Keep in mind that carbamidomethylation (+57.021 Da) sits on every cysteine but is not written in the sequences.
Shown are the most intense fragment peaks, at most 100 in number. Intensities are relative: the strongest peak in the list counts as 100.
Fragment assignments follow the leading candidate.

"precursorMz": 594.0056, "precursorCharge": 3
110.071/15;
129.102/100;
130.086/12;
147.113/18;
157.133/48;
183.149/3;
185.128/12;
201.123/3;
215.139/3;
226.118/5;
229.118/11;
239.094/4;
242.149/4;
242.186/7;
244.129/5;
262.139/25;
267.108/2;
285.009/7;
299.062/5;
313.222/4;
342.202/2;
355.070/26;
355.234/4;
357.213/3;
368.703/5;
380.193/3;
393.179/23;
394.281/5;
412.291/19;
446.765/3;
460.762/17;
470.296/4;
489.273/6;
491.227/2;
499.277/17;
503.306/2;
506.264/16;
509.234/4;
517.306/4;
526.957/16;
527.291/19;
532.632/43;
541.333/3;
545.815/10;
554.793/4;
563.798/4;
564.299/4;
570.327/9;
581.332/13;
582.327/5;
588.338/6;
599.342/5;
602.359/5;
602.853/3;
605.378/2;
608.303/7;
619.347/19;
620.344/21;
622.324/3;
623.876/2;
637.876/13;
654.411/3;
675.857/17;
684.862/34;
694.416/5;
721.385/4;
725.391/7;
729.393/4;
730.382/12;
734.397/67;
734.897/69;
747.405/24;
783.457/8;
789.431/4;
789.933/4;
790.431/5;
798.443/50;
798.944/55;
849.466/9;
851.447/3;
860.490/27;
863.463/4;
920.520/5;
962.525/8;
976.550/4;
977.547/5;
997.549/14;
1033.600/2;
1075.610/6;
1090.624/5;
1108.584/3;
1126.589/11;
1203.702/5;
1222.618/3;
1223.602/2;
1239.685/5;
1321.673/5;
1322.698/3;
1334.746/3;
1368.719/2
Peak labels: 147.113 is y1 +K; 262.139 is y2 +D; 393.179 is y3 +M; 506.264 is y4 +L; 619.347 is y5 +L; 747.405 is y6 +Q; 860.490 is y7 +L; 997.549 is y8 +H; 499.277 is y8²⁺; 1126.589 is y9 +E; 563.798 is y9²⁺; 1239.685 is y10 +I; 620.344 is y10²⁺; 1368.719 is y11 +E; 684.862 is y11²⁺; 734.397 is y12²⁺ +V; 798.443 is y13²⁺ +K; 532.632 is y13³⁺; 570.327 is y14³⁺ +L; 185.128 is b2 +AL; 313.222 is b3 +K; 412.291 is b4 +V; 541.333 is b5 +E; 654.411 is b6 +I; 783.457 is b7 +E; 920.520 is b8 +H; 460.762 is b8²⁺; 1033.600 is b9 +L; 517.306 is b9²⁺; 581.332 is b10²⁺ +Q; 637.876 is b11²⁺ +L; 694.416 is b12²⁺ +L; 129.102 is y1-H2O; 130.086 is y1-NH3; 244.129 is y2-H2O; 729.393 is y6-H2O; 730.382 is y6-NH3; 1108.584 is y9-H2O; 554.793 is y9-H2O²⁺; 675.857 is y11-H2O²⁺; 725.391 is y12-H2O²⁺; 789.431 is y13-H2O²⁺; 789.933 is y13-NH3²⁺; 394.281 is b4-H2O; 157.133 is a2; 201.123 is int. VE-CO; 229.118 is int. VE; 242.149 is int. LQ; 242.186 is int. LK; 267.108 is int. EH; 342.202 is int. VEI; 355.234 is int. LQL; 357.213 is int. KVE; 380.193 is int. IEH; 470.296 is int. LKVE; 509.234 is int. EIEH; 110.071 is immonium H; 564.299 is y9²⁺ isotope; 734.897 is y12²⁺ isotope; 790.431 is y13-NH3²⁺ isotope; 798.944 is y13²⁺ isotope
Interpretation: ALKVEIEHLQLLMDK
Est. probability: 0.99
Other contenders: none
Mods: none
Formula: C80H138N20O23S
Calculated mass: 1778.9964 Da
Precursor error: -0.8 ppm
Matched intensity: 81%
From protein: Kinesin-like protein KIF6 (KIF6, Q6ZMV9)
Position in protein: 659-673
Protein's organism: Homo sapiens
Neutral mass: 1778.995 Da
Order not shown by the fragments: none

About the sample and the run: The sample was obtained from Homo sapiens. Protein cleavage by trypsin. Peptides were fragmented with HCD.